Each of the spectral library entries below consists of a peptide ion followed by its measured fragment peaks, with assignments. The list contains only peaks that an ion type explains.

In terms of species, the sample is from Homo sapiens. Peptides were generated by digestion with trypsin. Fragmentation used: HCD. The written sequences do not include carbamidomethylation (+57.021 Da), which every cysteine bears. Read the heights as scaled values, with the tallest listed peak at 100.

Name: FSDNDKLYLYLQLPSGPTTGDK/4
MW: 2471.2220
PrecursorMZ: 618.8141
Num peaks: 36
120.081 20 immonium F
129.102 2 y1-18
136.076 42 immonium Y
147.113 4 y1
157.097 4 PS-28 internal
185.092 4 PS internal
207.113 5 a2
214.155 2 LQ-28 internal
235.108 6 b2
242.150 14 LQ internal
249.160 12 LY-28 internal
277.155 13 LY internal
309.658 4 y6^2+
319.161 4 y3
405.213 6 YLQ internal
420.208 6 y4
430.212 50 y9^2+
548.772 6 b9^2+
579.206 5 b5
621.789 6 b10-17^2+
630.302 11 b10^2+
657.323 2 y7-18
675.331 24 y7
686.842 5 b11^2+
707.301 2 b6
744.356 4 y8-18
750.874 2 b12^2+
762.363 32 y8
820.388 6 b7
841.405 17 y9-18
859.415 100 y9
972.503 7 y10
983.452 11 b8
1096.533 27 b9
1259.599 23 b10
1372.692 8 b11
Reliability: 0.99

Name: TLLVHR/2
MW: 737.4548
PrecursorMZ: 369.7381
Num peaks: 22
110.072 3 immonium H
158.094 1 y1-17
175.121 17 y1
187.146 87 a2
197.130 1 b2-18
199.182 3 LL-28 internal
215.141 24 b2
227.177 2 LL internal
237.137 2 VH internal
262.671 7 y4^2+
294.170 1 y2-18
295.153 5 y2-17
312.181 15 y2
319.214 4 y5^2+
328.226 3 b3
350.222 2 LVH internal
360.732 1 precursor-18^2+
394.224 2 y3-17
411.250 36 y3
507.310 4 y4-17
524.335 100 y4
637.420 6 y5
Reliability: 0.99